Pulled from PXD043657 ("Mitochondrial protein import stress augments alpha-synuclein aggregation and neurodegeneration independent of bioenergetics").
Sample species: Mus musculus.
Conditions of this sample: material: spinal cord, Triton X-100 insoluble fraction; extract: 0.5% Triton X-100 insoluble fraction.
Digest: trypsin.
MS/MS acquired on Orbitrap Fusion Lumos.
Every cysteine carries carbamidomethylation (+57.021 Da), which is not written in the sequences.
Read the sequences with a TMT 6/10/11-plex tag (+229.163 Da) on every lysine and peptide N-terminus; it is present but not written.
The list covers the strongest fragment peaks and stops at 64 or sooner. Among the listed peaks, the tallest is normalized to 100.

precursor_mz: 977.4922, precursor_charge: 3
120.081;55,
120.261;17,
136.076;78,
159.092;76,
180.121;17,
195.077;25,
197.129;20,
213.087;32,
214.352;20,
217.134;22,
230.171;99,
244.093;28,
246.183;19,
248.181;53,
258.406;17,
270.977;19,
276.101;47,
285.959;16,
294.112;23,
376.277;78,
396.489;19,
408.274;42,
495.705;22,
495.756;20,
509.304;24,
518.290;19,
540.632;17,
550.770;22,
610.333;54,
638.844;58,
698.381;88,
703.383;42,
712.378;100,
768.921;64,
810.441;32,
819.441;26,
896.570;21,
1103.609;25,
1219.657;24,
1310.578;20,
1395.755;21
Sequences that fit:
1. KIDSDSDGFLTENELSQWIQM[Oxidation] (0.90)
PTMs: oxidation on M21; Molecular formula: C122[13C]8H202N28[15N]2O44S; Theoretical neutral mass: 2929.4421 Da; Mass error: +4.3 ppm; Intensity explained: 49%; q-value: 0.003; Taxon: Mus musculus; Measured neutral mass: 2929.455 Da; Peptide ends: one end was not made by the enzyme; Order taken from the database: K1-D3, S4-D5, S6-D7, E12-I19, Q20-M21
Identified fragments:
- F immonium, 120.081
- W immonium, 159.092
- tag ion, 230.171
- internal-EN, 244.093
- y2-H2O, 276.101
- y2, 294.112
- b3^2, 408.274
- b5^2, 509.304
- b7^2, 610.333
- b8^2, 638.844
- b9^2, 712.378
- b10^2, 768.921
- b11-H2O^2, 810.441
- b11^2, 819.441
- b7, 1219.657